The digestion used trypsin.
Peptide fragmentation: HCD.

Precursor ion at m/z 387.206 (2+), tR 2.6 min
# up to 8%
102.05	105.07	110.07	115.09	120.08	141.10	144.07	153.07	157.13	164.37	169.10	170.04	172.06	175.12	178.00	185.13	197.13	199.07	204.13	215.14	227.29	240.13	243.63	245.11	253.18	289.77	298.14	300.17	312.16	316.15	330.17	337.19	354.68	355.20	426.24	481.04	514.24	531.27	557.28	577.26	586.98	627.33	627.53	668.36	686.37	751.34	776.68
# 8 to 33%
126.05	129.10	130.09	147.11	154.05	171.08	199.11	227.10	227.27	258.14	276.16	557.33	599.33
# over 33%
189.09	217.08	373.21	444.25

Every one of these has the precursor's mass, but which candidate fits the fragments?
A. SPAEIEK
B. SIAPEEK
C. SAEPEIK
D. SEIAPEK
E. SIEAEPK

Result: D, SEIAPEK. Matched b and y ions per candidate: 3 for A, 3 for B, 2 for C, 8 for D and 5 for E.

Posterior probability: 0.99
Fragment annotation: {"y1": 147.11, "y2": 276.16, "y3": 373.21, "y4": 444.25, "y5": 557.33, "y6": 686.37, "b2": 217.08, "b3": 330.17, "y1-H2O": 129.10, "y1-NH3": 130.09, "y2-H2O": 258.14, "y3-H2O": 355.20, "y4-H2O": 426.24, "y6-H2O": 668.36, "b2-H2O": 199.07, "b3-H2O": 312.16, "a2": 189.09, "int AP-CO": 141.10, "int IA-CO": 157.13, "int AP": 169.10, "int IA": 185.13, "int PE-CO": 199.11, "int PE": 227.10, "int APE": 298.14, "imm. E": 102.05}